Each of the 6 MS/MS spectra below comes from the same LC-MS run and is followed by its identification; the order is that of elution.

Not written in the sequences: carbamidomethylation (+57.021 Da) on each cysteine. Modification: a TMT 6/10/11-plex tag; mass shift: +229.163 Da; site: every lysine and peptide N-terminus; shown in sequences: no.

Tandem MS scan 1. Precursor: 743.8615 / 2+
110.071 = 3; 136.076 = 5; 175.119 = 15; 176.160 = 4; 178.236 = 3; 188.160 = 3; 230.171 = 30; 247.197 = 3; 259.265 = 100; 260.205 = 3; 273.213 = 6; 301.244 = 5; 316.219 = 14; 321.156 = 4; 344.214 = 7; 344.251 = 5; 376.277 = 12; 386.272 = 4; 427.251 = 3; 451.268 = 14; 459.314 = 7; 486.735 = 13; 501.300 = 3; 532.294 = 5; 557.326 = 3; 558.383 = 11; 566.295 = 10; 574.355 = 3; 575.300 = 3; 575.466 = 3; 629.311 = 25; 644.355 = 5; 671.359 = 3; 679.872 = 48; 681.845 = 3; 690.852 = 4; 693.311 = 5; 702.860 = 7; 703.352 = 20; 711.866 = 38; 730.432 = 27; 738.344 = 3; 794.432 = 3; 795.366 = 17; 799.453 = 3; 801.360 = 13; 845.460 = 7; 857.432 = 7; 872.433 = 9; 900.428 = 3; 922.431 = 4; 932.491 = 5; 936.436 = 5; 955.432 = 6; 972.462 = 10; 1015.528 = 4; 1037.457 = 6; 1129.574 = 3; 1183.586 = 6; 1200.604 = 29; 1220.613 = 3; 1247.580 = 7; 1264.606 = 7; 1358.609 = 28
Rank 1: RDTM[Oxidation]GDDIYR
How sure: high, 90%
Modified residues: oxidation on M4
Molecular formula: C58[13C]4H100N17[15N]O22S
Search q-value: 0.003
Explained peaks:
110.071 = 3 (n/a); 136.076 = 5 (immonium Y); 175.119 = 15 (y1); 176.160 = 4 (n/a); 178.236 = 3 (n/a); 188.160 = 3 (n/a); 230.171 = 30 (cleaved tag); 247.197 = 3 (n/a); 259.265 = 100 (n/a); 260.205 = 3 (n/a); 273.213 = 6 (n/a); 301.244 = 5 (n/a); 316.219 = 14 (n/a); 321.156 = 4 (y2-NH3); 344.214 = 7 (n/a); 344.251 = 5 (n/a); 376.277 = 12 (n/a); 386.272 = 4 (b1); 427.251 = 3 (n/a); 451.268 = 14 (y3); 459.314 = 7 (n/a); 486.735 = 13 (n/a); 501.300 = 3 (b2); 532.294 = 5 (n/a); 557.326 = 3 (n/a); 558.383 = 11 (n/a); 566.295 = 10 (y4); 574.355 = 3 (a3); 575.300 = 3 (n/a); 575.466 = 3 (n/a); 629.311 = 25 (n/a); 644.355 = 5 (n/a); 671.359 = 3 (n/a); 679.872 = 48 (n/a); 681.845 = 3 (n/a); 690.852 = 4 (n/a); 693.311 = 5 (n/a); 702.860 = 7 (n/a); 703.352 = 20 (n/a); 711.866 = 38 (precursor-CH4SO 2+); 730.432 = 27 (n/a); 738.344 = 3 (y6); 794.432 = 3 (n/a); 795.366 = 17 (n/a); 799.453 = 3 (n/a); 801.360 = 13 (n/a); 845.460 = 7 (n/a); 857.432 = 7 (b6-CH4SO); 872.433 = 9 (n/a); 900.428 = 3 (n/a); 922.431 = 4 (y8-CH4SO); 932.491 = 5 (n/a); 936.436 = 5 (n/a); 955.432 = 6 (n/a); 972.462 = 10 (b7-CH4SO); 1015.528 = 4 (n/a); 1037.457 = 6 (y9-CH4SO); 1129.574 = 3 (n/a); 1183.586 = 6 (n/a); 1200.604 = 29 (n/a); 1220.613 = 3 (n/a); 1247.580 = 7 (n/a); 1264.606 = 7 (n/a); 1358.609 = 28 (n/a)

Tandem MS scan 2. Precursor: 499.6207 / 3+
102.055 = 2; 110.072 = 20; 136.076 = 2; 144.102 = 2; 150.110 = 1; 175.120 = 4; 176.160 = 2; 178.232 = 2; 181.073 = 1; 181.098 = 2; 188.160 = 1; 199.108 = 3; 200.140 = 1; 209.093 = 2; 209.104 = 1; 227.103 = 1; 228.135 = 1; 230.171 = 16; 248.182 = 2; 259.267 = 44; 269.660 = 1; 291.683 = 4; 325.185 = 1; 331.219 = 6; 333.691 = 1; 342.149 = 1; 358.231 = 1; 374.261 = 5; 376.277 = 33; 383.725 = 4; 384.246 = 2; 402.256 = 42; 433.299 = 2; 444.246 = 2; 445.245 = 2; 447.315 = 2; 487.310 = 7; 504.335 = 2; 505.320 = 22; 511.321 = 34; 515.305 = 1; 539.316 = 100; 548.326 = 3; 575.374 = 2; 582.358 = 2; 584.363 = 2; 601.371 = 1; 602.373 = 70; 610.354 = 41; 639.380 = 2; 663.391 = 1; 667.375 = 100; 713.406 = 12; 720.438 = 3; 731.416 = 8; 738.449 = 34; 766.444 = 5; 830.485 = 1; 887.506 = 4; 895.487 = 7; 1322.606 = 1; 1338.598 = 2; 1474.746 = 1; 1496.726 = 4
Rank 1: TAHAGVEPEK
How sure: very high, 99%
Modified residues: only the fixed ones
Molecular formula: C60[13C]8H111N15[15N]2O20
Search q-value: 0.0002
Explained peaks:
102.055 = 2 (immonium E); 110.072 = 20 (immonium H); 136.076 = 2 (n/a); 144.102 = 2 (n/a); 150.110 = 1 (n/a); 175.120 = 4 (n/a); 176.160 = 2 (n/a); 178.232 = 2 (n/a); 181.073 = 1 (n/a); 181.098 = 2 (n/a); 188.160 = 1 (n/a); 199.108 = 3 (EP-CO internal); 200.140 = 1 (n/a); 209.093 = 2 (EP-H2O internal); 209.104 = 1 (AH internal); 227.103 = 1 (EP internal); 228.135 = 1 (AGV internal); 230.171 = 16 (cleaved tag); 248.182 = 2 (n/a); 259.267 = 44 (n/a); 269.660 = 1 (n/a); 291.683 = 4 (n/a); 325.185 = 1 (b5-H2O 2+); 331.219 = 6 (b1); 333.691 = 1 (n/a); 342.149 = 1 (n/a); 358.231 = 1 (n/a); 374.261 = 5 (a2); 376.277 = 33 (y1); 383.725 = 4 (b6 2+); 384.246 = 2 (b2-H2O); 402.256 = 42 (b2); 433.299 = 2 (n/a); 444.246 = 2 (n/a); 445.245 = 2 (n/a); 447.315 = 2 (n/a); 487.310 = 7 (y2-H2O); 504.335 = 2 (n/a); 505.320 = 22 (y2); 511.321 = 34 (a3); 515.305 = 1 (n/a); 539.316 = 100 (b3); 548.326 = 3 (n/a); 575.374 = 2 (n/a); 582.358 = 2 (a4); 584.363 = 2 (y3-H2O); 601.371 = 1 (n/a); 602.373 = 70 (y3); 610.354 = 41 (b4); 639.380 = 2 (a5); 663.391 = 1 (n/a); 667.375 = 100 (b5); 713.406 = 12 (y4-H2O); 720.438 = 3 (n/a); 731.416 = 8 (y4); 738.449 = 34 (a6); 766.444 = 5 (b6); 830.485 = 1 (y5); 887.506 = 4 (y6); 895.487 = 7 (b7); 1322.606 = 1 (n/a); 1338.598 = 2 (n/a); 1474.746 = 1 (n/a); 1496.726 = 4 (n/a)

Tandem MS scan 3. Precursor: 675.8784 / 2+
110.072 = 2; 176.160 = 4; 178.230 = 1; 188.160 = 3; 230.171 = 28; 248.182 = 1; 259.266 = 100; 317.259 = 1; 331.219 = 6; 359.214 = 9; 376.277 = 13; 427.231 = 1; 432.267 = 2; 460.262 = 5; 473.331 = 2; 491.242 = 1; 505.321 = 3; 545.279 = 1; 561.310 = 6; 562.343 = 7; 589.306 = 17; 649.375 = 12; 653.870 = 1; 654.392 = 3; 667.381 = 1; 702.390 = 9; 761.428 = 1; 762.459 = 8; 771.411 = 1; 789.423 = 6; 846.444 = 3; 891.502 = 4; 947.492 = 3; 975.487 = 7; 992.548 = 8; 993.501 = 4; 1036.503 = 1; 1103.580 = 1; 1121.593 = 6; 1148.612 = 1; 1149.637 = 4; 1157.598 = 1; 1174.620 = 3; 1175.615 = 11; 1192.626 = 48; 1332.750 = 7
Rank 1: ETELSGEK
How sure: very high, 99%
Modified residues: only the fixed ones
Molecular formula: C52[13C]8H101N11[15N]2O21
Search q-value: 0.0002
Explained peaks:
110.072 = 2 (n/a); 176.160 = 4 (n/a); 178.230 = 1 (n/a); 188.160 = 3 (n/a); 230.171 = 28 (cleaved tag); 248.182 = 1 (n/a); 259.266 = 100 (n/a); 317.259 = 1 (n/a); 331.219 = 6 (a1); 359.214 = 9 (b1); 376.277 = 13 (y1); 427.231 = 1 (n/a); 432.267 = 2 (a2); 460.262 = 5 (b2); 473.331 = 2 (n/a); 491.242 = 1 (n/a); 505.321 = 3 (y2); 545.279 = 1 (n/a); 561.310 = 6 (a3); 562.343 = 7 (y3); 589.306 = 17 (b3); 649.375 = 12 (y4); 653.870 = 1 (n/a); 654.392 = 3 (n/a); 667.381 = 1 (n/a); 702.390 = 9 (b4); 761.428 = 1 (a5); 762.459 = 8 (y5); 771.411 = 1 (b5-H2O); 789.423 = 6 (b5); 846.444 = 3 (b6); 891.502 = 4 (y6); 947.492 = 3 (a7); 975.487 = 7 (b7); 992.548 = 8 (y7); 993.501 = 4 (n/a); 1036.503 = 1 (n/a); 1103.580 = 1 (n/a); 1121.593 = 6 (n/a); 1148.612 = 1 (n/a); 1149.637 = 4 (n/a); 1157.598 = 1 (n/a); 1174.620 = 3 (n/a); 1175.615 = 11 (n/a); 1192.626 = 48 (n/a); 1332.750 = 7 (n/a)

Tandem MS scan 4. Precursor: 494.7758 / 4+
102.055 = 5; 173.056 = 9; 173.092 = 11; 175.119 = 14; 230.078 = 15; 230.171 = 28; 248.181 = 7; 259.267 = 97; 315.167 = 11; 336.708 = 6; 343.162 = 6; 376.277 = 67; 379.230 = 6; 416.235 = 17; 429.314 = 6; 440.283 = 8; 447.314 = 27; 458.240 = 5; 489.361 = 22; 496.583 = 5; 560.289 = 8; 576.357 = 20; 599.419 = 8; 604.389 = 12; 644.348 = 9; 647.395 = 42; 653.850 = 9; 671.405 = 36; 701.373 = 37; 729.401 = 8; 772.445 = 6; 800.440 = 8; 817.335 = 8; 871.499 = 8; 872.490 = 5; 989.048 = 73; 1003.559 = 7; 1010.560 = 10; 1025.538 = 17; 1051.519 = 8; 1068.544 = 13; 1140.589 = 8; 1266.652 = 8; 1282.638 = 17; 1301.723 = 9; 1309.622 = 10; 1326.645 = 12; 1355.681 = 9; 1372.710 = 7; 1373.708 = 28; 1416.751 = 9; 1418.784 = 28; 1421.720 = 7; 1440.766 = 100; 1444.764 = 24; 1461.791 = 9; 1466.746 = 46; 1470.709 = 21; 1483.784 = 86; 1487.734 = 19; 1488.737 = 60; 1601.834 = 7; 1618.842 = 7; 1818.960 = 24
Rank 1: RAVDAERETDDLK
How sure: high, 90%
Modified residues: only the fixed ones
Molecular formula: C77[13C]8H144N22[15N]2O29
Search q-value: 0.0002
Explained peaks:
102.055 = 5 (immonium E); 173.056 = 9 (n/a); 173.092 = 11 (n/a); 175.119 = 14 (n/a); 230.078 = 15 (n/a); 230.171 = 28 (cleaved tag); 248.181 = 7 (n/a); 259.267 = 97 (n/a); 315.167 = 11 (n/a); 336.708 = 6 (n/a); 343.162 = 6 (n/a); 376.277 = 67 (y1); 379.230 = 6 (n/a); 416.235 = 17 (n/a); 429.314 = 6 (a2); 440.283 = 8 (b2-NH3); 447.314 = 27 (n/a); 458.240 = 5 (b10 3+); 489.361 = 22 (y2); 496.583 = 5 (b11 3+); 560.289 = 8 (n/a); 576.357 = 20 (n/a); 599.419 = 8 (n/a); 604.389 = 12 (y3); 644.348 = 9 (y9-H2O 2+); 647.395 = 42 (n/a); 653.850 = 9 (n/a); 671.405 = 36 (b4); 701.373 = 37 (n/a); 729.401 = 8 (n/a); 772.445 = 6 (n/a); 800.440 = 8 (n/a); 817.335 = 8 (n/a); 871.499 = 8 (n/a); 872.490 = 5 (n/a); 989.048 = 73 (n/a); 1003.559 = 7 (n/a); 1010.560 = 10 (b7-NH3); 1025.538 = 17 (n/a); 1051.519 = 8 (n/a); 1068.544 = 13 (n/a); 1140.589 = 8 (n/a); 1266.652 = 8 (n/a); 1282.638 = 17 (n/a); 1301.723 = 9 (n/a); 1309.622 = 10 (n/a); 1326.645 = 12 (n/a); 1355.681 = 9 (b10-NH3); 1372.710 = 7 (b10); 1373.708 = 28 (n/a); 1416.751 = 9 (n/a); 1418.784 = 28 (n/a); 1421.720 = 7 (n/a); 1440.766 = 100 (n/a); 1444.764 = 24 (n/a); 1461.791 = 9 (n/a); 1466.746 = 46 (n/a); 1470.709 = 21 (b11-NH3); 1483.784 = 86 (n/a); 1487.734 = 19 (b11); 1488.737 = 60 (n/a); 1601.834 = 7 (n/a); 1618.842 = 7 (n/a); 1818.960 = 24 (n/a)

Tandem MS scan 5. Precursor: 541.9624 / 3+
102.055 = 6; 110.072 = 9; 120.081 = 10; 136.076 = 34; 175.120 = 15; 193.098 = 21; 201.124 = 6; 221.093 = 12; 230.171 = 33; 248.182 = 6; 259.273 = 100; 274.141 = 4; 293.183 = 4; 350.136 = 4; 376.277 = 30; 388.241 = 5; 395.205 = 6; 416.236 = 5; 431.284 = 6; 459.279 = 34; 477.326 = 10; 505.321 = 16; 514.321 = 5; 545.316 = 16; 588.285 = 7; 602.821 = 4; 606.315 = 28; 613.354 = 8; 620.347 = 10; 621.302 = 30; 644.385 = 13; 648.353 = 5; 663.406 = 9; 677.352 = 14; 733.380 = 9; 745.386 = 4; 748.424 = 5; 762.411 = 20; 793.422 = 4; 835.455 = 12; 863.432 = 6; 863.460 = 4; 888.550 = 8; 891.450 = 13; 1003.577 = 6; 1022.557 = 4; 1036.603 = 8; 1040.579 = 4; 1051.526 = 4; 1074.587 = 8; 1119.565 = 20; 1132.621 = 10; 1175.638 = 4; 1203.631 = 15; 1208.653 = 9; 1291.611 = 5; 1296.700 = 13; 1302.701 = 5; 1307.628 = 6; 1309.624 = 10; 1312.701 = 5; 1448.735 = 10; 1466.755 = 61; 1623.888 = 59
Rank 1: ADGDEKEVFR
How sure: high, 85%
Modified residues: only the fixed ones
Molecular formula: C65[13C]8H116N16[15N]2O23
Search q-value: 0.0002
Explained peaks:
102.055 = 6 (immonium E); 110.072 = 9 (n/a); 120.081 = 10 (immonium F); 136.076 = 34 (n/a); 175.120 = 15 (y1); 193.098 = 21 (n/a); 201.124 = 6 (n/a); 221.093 = 12 (n/a); 230.171 = 33 (cleaved tag); 248.182 = 6 (n/a); 259.273 = 100 (n/a); 274.141 = 4 (n/a); 293.183 = 4 (n/a); 350.136 = 4 (n/a); 376.277 = 30 (n/a); 388.241 = 5 (a2); 395.205 = 6 (n/a); 416.236 = 5 (b2); 431.284 = 6 (n/a); 459.279 = 34 (n/a); 477.326 = 10 (n/a); 505.321 = 16 (n/a); 514.321 = 5 (n/a); 545.316 = 16 (n/a); 588.285 = 7 (b4); 602.821 = 4 (n/a); 606.315 = 28 (n/a); 613.354 = 8 (n/a); 620.347 = 10 (n/a); 621.302 = 30 (n/a); 644.385 = 13 (n/a); 648.353 = 5 (n/a); 663.406 = 9 (n/a); 677.352 = 14 (n/a); 733.380 = 9 (n/a); 745.386 = 4 (n/a); 748.424 = 5 (n/a); 762.411 = 20 (n/a); 793.422 = 4 (n/a); 835.455 = 12 (n/a); 863.432 = 6 (n/a); 863.460 = 4 (n/a); 888.550 = 8 (n/a); 891.450 = 13 (n/a); 1003.577 = 6 (n/a); 1022.557 = 4 (n/a); 1036.603 = 8 (y6); 1040.579 = 4 (n/a); 1051.526 = 4 (n/a); 1074.587 = 8 (b6); 1119.565 = 20 (n/a); 1132.621 = 10 (n/a); 1175.638 = 4 (a7); 1203.631 = 15 (b7); 1208.653 = 9 (y8); 1291.611 = 5 (n/a); 1296.700 = 13 (n/a); 1302.701 = 5 (b8); 1307.628 = 6 (n/a); 1309.624 = 10 (n/a); 1312.701 = 5 (n/a); 1448.735 = 10 (n/a); 1466.755 = 61 (n/a); 1623.888 = 59 (precursor)

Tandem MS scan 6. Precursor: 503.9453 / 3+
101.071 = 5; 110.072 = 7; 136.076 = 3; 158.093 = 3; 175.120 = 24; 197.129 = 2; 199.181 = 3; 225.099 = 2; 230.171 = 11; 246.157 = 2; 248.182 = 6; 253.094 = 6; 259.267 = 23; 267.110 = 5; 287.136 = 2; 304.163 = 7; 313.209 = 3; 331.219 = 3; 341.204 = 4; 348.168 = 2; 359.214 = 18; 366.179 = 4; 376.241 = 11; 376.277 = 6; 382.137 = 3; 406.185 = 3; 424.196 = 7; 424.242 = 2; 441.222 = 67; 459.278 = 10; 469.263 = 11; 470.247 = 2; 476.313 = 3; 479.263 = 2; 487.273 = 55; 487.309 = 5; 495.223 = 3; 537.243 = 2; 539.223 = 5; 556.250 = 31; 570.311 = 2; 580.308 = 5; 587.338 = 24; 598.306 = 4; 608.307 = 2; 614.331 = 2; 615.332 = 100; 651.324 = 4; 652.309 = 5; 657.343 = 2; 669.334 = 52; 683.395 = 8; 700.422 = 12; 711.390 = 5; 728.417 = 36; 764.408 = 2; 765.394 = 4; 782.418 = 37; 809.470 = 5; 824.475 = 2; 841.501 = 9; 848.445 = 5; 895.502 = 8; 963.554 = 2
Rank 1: EQQLLLDHER
How sure: very high, 99%
Modified residues: only the fixed ones
Molecular formula: C62[13C]4H109N18[15N]O21
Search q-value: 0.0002
Explained peaks:
101.071 = 5 (immonium Q); 110.072 = 7 (immonium H); 136.076 = 3 (n/a); 158.093 = 3 (y1-NH3); 175.120 = 24 (y1); 197.129 = 2 (n/a); 199.181 = 3 (n/a); 225.099 = 2 (DH-CO internal); 230.171 = 11 (cleaved tag); 246.157 = 2 (n/a); 248.182 = 6 (n/a); 253.094 = 6 (DH internal); 259.267 = 23 (n/a); 267.110 = 5 (HE internal); 287.136 = 2 (y2-NH3); 304.163 = 7 (y2); 313.209 = 3 (n/a); 331.219 = 3 (a1); 341.204 = 4 (n/a); 348.168 = 2 (n/a); 359.214 = 18 (b1); 366.179 = 4 (LDH internal); 376.241 = 11 (n/a); 376.277 = 6 (n/a); 382.137 = 3 (DHE internal); 406.185 = 3 (n/a); 424.196 = 7 (y3-NH3); 424.242 = 2 (n/a); 441.222 = 67 (y3); 459.278 = 10 (a2); 469.263 = 11 (b2-H2O); 470.247 = 2 (b2-NH3); 476.313 = 3 (n/a); 479.263 = 2 (LLDH internal); 487.273 = 55 (b2); 487.309 = 5 (n/a); 495.223 = 3 (LDHE internal); 537.243 = 2 (n/a); 539.223 = 5 (y4-NH3); 556.250 = 31 (y4); 570.311 = 2 (n/a); 580.308 = 5 (n/a); 587.338 = 24 (a3); 598.306 = 4 (b3-NH3); 608.307 = 2 (n/a); 614.331 = 2 (n/a); 615.332 = 100 (b3); 651.324 = 4 (y5-H2O); 652.309 = 5 (y5-NH3); 657.343 = 2 (n/a); 669.334 = 52 (y5); 683.395 = 8 (n/a); 700.422 = 12 (a4); 711.390 = 5 (b4-NH3); 728.417 = 36 (b4); 764.408 = 2 (y6-H2O); 765.394 = 4 (y6-NH3); 782.418 = 37 (y6); 809.470 = 5 (n/a); 824.475 = 2 (b5-NH3); 841.501 = 9 (b5); 848.445 = 5 (n/a); 895.502 = 8 (y7); 963.554 = 2 (n/a)

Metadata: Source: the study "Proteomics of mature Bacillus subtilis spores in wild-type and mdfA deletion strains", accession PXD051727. The sample was prepared from Bacillus subtilis PY79. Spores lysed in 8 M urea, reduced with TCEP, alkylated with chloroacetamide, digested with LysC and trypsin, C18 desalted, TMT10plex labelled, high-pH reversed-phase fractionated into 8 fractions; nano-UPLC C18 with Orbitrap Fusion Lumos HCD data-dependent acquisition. Sample conditions: strain: PY79; material: mature spores; extract: high pH reversed-phase peptide fraction; fraction: 1. Digested with trypsin.